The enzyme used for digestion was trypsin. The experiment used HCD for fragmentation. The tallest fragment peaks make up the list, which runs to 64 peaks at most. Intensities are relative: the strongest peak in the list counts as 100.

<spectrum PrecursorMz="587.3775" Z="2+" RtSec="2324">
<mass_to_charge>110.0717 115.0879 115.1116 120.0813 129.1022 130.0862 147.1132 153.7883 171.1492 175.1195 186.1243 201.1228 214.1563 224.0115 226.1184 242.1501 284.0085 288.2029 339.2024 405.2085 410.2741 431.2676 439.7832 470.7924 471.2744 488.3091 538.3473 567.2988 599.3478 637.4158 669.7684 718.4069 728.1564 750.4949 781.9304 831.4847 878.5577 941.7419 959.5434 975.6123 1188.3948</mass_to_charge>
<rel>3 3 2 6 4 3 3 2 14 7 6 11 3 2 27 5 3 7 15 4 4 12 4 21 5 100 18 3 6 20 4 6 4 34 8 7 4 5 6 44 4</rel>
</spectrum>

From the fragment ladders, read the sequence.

The precursor, m/z 587.3775 with charge state 2+, has neutral mass 1172.740 Da.

Reading the y ions from the C-terminus, with water plus a proton (19.018) as the start:
y1 175.1195: +156.1017 = R
y2 288.2029: +113.0834 = L/I
y4 538.3473: +250.1444 = possibly H + L/I (order not shown)
y5 637.4158: +99.0685 = V
y6 750.4949: +113.0791 = L/I
y7 878.5577: +128.0628 = Q
y8 975.6123: +97.0546 = P
Taking the last y ion from MH+ leaves 198.14 = perhaps V + V

Sequence with mass gaps: [198.14]PQLV[250.1444]LR. Read L as L or I.

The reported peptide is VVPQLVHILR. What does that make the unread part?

VV weighs 198.137, for the gap of 198.14.
HI weighs 250.143, for the gap of 250.1444.
The peptide's calculated mass is 1172.739 Da.

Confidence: firm
Peak annotations: 110.0717 is imm. H, 171.1492 is a2, 175.1195 is y1, 214.1563 is int(QL-CO), 226.1184 is int(PQ), 242.1501 is int(QL), 288.2029 is y2, 339.2024 is int(PQL), 431.2676 is y7-NH3^2+, 439.7832 is y7^2+, 488.3091 is y8^2+, 538.3473 is y4, 637.4158 is y5, 750.4949 is y6, 878.5577 is y7, 975.6123 is y8